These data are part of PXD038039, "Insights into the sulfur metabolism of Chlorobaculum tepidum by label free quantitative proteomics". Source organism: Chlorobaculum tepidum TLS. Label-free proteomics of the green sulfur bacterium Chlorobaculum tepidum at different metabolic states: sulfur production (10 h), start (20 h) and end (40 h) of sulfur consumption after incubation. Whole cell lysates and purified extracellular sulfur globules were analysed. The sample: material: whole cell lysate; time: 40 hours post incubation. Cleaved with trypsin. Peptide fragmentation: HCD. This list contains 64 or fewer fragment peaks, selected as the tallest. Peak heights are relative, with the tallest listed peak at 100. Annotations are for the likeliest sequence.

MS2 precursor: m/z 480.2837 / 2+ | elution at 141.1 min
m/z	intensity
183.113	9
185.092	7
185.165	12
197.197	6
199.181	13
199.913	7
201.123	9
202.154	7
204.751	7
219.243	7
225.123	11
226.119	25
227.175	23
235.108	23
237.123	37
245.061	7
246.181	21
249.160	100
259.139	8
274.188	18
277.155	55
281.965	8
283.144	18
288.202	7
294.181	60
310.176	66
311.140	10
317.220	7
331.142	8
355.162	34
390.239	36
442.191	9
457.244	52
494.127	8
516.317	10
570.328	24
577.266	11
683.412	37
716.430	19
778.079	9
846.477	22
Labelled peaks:
m/z 199.181: int. LI-CO
m/z 227.175: int. LI
m/z 249.160: a2
m/z 277.155: b2
m/z 283.144: int. YF-CO
m/z 294.181: y2
m/z 311.140: int. YF
m/z 390.239: b3
m/z 457.244: y3
m/z 570.328: y4
m/z 683.412: y5
m/z 846.477: y6
Peptide: LYLIYFK
ID confidence: confident
Could also be: n/a
Mods: none
Calculated mass: 958.5528 Da
Cleavages seen: 5 of 6
Protein: Demethylmenaquinone methyltransferase (menG, Q8KF69)
Protein positions: 174-180
Stretches of unproven order: F6-K7